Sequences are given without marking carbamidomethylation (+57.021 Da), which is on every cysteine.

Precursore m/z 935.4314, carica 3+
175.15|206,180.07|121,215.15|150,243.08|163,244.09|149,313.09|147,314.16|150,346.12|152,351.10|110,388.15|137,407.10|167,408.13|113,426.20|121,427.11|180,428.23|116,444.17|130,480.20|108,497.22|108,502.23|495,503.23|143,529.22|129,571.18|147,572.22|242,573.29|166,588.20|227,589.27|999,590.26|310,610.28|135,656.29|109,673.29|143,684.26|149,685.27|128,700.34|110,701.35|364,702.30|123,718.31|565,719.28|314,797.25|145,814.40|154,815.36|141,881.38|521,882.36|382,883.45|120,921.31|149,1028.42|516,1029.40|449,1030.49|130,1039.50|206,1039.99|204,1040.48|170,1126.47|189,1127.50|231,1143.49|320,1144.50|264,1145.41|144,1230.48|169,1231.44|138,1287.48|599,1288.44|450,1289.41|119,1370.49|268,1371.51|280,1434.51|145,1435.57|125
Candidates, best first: {"IEANCIIQDSLLM[+15.9949]GSDFYESPTER": "near certain, 99%"}
Calculated mass: 2803.2681 Da; Error: +1.5 ppm; Cleavages seen: 15 of 23; Residues the ladder does not order: I1-E2, N4-C5, Q8-L12, P21-E23
Labelled peaks: 589.27 -> y5, 1287.48 -> y11, 718.31 -> y6, 881.38 -> y7, 1028.42 -> y8, 502.23 -> y4, 1288.44 -> y11 isotope, 701.35 -> b6, 1143.49 -> y9, 719.28 -> y6 isotope, 590.26 -> y5 isotope, 572.22 -> y5-NH3 or y9^2, 1127.50 -> b10-NH3, 588.20 -> b5, 175.15 -> y1, 1039.50 -> b9-H2O, 1126.47 -> b10-H2O or y9-NH3, 1230.48 -> y10, 243.08 -> b2, 814.40 -> b7, 314.16 -> b3, 215.15 -> a2, 684.26 -> b6-NH3, 571.18 -> b5-NH3 or y5-H2O, 1434.51 -> y12, 503.23 -> y4 isotope, 673.29 -> a6, 1231.44 -> y10 isotope, 388.15 -> y3-NH3, 1435.57 -> y12 isotope, 702.30 -> b6 isotope, 700.34 -> y6-H2O

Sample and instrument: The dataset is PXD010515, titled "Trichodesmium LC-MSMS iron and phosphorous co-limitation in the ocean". Sample source (organism): Trichodesmium erythraeum IMS101. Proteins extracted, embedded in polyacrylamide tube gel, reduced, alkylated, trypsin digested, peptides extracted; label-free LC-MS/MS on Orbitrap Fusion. The sample: strain: IMS101. The proteins underwent trypsin digestion. The mass spectrometer used for acquisition was Orbitrap Fusion. Fragment tolerance: 0.5 m/z.